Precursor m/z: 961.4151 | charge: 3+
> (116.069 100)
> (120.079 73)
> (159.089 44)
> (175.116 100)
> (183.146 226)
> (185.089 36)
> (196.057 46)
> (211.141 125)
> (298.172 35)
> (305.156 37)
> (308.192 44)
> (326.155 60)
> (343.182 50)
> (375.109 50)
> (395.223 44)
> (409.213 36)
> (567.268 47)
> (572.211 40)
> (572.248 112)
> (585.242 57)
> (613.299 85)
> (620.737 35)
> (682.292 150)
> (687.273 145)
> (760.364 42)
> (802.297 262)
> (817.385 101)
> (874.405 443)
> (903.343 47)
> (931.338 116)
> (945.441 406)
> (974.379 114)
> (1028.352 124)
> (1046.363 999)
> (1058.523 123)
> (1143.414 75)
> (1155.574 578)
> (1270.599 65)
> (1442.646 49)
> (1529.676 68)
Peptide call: WRGGDDDEDPPLSGDDPLAGGFGFSFR
Reliability: 99%
Mods: none
Share of listed intensity explained: 92%
Bond coverage: 20 of 26
From protein: Adenylate cyclase type 5 (Adcy5, P84309)
Location: 73-99
Taxon: Mus musculus
Observed mass: 2881.223 Da
Order taken from the database: W1-R2, G3-D5, G14-D15, G23-F24, S25-F26
Annotation: {"immonium F": 120.079, "immonium W": 159.089, "y1": 175.116, "PL-28 internal": 183.146, "PL internal": 211.141, "PLS internal": 298.172, "y2-17": 305.156, "PPL internal": 308.192, "b2-17": 326.155, "b2": 343.182, "SGDD internal": 375.109, "PPLS internal": 395.223, "y3": 409.213, "PPLSGD internal": 567.268, "b10(2+)": 572.211, "b5": 572.248, "PLSGDD internal": 585.242, "y5": 613.299, "b11(2+)": 620.737, "b6": 687.273, "y6": 760.364, "b7": 802.297, "y7": 817.385, "y8": 874.405, "a8": 903.343, "b8": 931.338, "y9": 945.441, "b9-18": 1028.352, "b9": 1046.363, "y10": 1058.523, "b10": 1143.414, "y11": 1155.574, "y12": 1270.599, "y14": 1442.646, "y15": 1529.676}

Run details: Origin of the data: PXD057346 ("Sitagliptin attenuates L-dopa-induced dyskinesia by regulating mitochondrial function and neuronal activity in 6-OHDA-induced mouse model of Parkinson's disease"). The sample originates from Mus musculus. Sample conditions: run type: fraction series; material: striatum; mixed conditions: vehicle + L-dopa and sitagliptin + L-dopa; fraction: fraction 07. Digest: trypsin. MS/MS on Orbitrap Exploris 240, fragmentation by HCD.